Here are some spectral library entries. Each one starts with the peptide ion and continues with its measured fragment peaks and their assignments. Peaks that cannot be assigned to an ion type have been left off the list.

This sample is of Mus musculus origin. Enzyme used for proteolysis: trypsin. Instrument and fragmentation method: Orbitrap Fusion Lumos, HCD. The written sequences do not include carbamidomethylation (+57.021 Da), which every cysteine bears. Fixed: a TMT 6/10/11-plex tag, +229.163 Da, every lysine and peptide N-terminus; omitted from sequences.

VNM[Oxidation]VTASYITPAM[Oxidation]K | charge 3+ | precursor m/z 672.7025
1) 136.076=522 [imm(Y)]
2) 141.102=85 [internal PA-CO]
3) 169.097=86 [internal PA]
4) 215.139=92 [internal IT]
5) 230.170=266 [whole tag]
6) 314.205=88 [y4-CH4SO++]
7) 346.204=242 [y4++]
8) 376.276=314 [y1]
9) 443.282=179 [b2]
10) 459.313=296 [y2-CH4SO]
11) 523.311=156 [y2]
12) 530.350=297 [y3-CH4SO]
13) 590.317=316 [b3]
14) 594.348=196 [y3]
15) 625.387=101 [b4-CH4SO]
16) 627.403=999 [y4-CH4SO]
17) 689.385=277 [b4]
18) 691.401=470 [y4]
19) 726.434=111 [b5-CH4SO]
20) 728.450=282 [y5-CH4SO]
21) 790.433=137 [b5]
22) 792.448=155 [y5]
23) 797.472=102 [b6-CH4SO]
24) 861.470=135 [b6]
25) 884.503=190 [b7-CH4SO]
26) 930.491=366 [b7-H2O]
27) 948.501=351 [b7]
28) 1047.567=86 [b8-CH4SO]
29) 1093.554=103 [b8-H2O]
30) 1111.564=148 [b8]
31) 1112.567=171 [b8 isotope]
Reliability: firm, 99%

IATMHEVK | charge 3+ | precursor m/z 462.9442
1) 230.170=419 [whole tag]
2) 239.114=43 [internal HE-CO]
3) 249.098=30 [internal HE-H2O]
4) 267.109=65 [internal HE]
5) 315.259=120 [a1]
6) 343.254=200 [b1]
7) 371.227=91 [y4++]
8) 376.276=701 [y1]
9) 386.296=40 [a2]
10) 392.223=86 [b5++]
11) 414.291=403 [b2]
12) 456.745=48 [b6++]
13) 475.344=621 [y2]
14) 487.344=120 [a3]
15) 497.329=222 [b3-H2O]
16) 515.339=999 [b3]
17) 586.376=122 [y3-H2O]
18) 604.386=571 [y3]
19) 618.384=204 [a4]
20) 628.369=209 [b4-H2O]
21) 646.379=734 [b4]
22) 741.445=108 [y4]
23) 783.437=33 [b5]
Reliability: firm, 99%

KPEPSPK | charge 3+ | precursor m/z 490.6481
1) 230.170=936 [whole tag]
2) 237.168=100 [y2++]
3) 294.218=275 [b1++]
4) 359.250=84 [y1-NH3]
5) 376.276=783 [y1]
6) 407.266=406 [b3++]
7) 473.329=786 [y2]
8) 499.309=129 [b5++]
9) 560.361=165 [y3]
10) 587.428=313 [b1]
11) 657.412=999 [y4]
12) 768.445=69 [y5-H2O]
13) 786.455=79 [y5]
14) 813.523=107 [b3]
15) 883.509=621 [y6]
Reliability: firm, 99%